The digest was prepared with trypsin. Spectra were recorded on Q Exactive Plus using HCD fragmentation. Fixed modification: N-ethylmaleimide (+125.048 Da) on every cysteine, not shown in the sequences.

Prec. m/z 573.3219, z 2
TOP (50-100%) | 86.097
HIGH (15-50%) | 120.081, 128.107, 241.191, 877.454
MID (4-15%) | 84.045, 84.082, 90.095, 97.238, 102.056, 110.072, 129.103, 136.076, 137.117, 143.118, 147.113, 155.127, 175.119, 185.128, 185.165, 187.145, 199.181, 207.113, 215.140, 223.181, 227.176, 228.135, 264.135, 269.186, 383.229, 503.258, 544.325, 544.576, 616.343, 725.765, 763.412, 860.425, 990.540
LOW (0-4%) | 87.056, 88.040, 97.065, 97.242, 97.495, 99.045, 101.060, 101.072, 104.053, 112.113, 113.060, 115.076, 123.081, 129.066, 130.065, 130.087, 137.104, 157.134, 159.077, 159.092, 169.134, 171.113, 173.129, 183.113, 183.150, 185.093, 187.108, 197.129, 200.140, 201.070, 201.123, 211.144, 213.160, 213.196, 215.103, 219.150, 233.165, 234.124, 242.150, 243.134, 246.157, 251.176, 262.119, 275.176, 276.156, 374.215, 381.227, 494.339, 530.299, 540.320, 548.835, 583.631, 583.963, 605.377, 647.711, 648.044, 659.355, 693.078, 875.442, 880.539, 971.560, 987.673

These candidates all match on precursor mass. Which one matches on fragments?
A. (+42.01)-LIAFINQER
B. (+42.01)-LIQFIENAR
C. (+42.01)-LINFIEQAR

C ((+42.01)-LINFIEQAR). A count of matched b and y ions gives 5 for A, 5 for B and 11 for C.

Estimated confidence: 85%
What each peak is: {"84.045": "E-H2O immonium", "86.097": "L/I immonium", "87.056": "N immonium", "101.072": "Q immonium", "102.056": "E immonium", "120.081": "F immonium", "128.107": "a1+", "175.119": "y1+", "200.140": "int IN-CO", "215.140": "int IE-CO", "228.135": "int IN", "234.124": "int NF-CO", "241.191": "a2+", "243.134": "int IE", "246.157": "y2+", "251.176": "b2-H2O+", "262.119": "int NF", "269.186": "b2+", "374.215": "y3+", "383.229": "b3+", "503.258": "y4+", "530.299": "b4+", "616.343": "y5+", "763.412": "y6+", "860.425": "y7-NH3+", "877.454": "y7+", "990.540": "y8+"}